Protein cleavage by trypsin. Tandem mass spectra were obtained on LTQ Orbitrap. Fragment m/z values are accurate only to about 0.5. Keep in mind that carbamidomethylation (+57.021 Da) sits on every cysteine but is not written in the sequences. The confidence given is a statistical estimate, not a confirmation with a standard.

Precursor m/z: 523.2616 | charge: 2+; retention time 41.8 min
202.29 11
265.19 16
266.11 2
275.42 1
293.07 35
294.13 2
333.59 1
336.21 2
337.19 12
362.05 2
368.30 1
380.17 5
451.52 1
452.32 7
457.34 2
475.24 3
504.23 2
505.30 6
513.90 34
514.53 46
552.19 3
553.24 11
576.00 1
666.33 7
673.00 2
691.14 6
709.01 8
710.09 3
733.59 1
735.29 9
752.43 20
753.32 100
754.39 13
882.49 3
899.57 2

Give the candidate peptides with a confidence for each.
* YESLTDPSK[Label:13C(6)]	very strong, 99%

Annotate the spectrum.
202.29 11 unassigned
265.19 16 a2
266.11 2 unassigned
275.42 1 unassigned
293.07 35 b2
294.13 2 unassigned
333.59 1 unassigned
336.21 2 unassigned
337.19 12 y3
362.05 2 unassigned
368.30 1 unassigned
380.17 5 b3
451.52 1 unassigned
452.32 7 y4
457.34 2 unassigned
475.24 3 b4-H2O
504.23 2 unassigned
505.30 6 unassigned
513.90 34 unassigned
514.53 46 p-H2O^2
552.19 3 unassigned
553.24 11 y5
576.00 1 unassigned
666.33 7 y6
673.00 2 unassigned
691.14 6 b6-H2O
709.01 8 unassigned
710.09 3 unassigned
733.59 1 unassigned
735.29 9 y7-H2O
752.43 20 unassigned
753.32 100 y7
754.39 13 y7 iso1
882.49 3 y8
899.57 2 unassigned

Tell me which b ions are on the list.
b2 and b3.

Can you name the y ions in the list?
y3, y4, y5, y6, y7 and y8.

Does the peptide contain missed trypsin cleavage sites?
No.

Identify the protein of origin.
Heat shock protein HSP 90-alpha (Hsp90aa1, P07901), residues 61 to 69 (not unique: other genes encoding it, 1).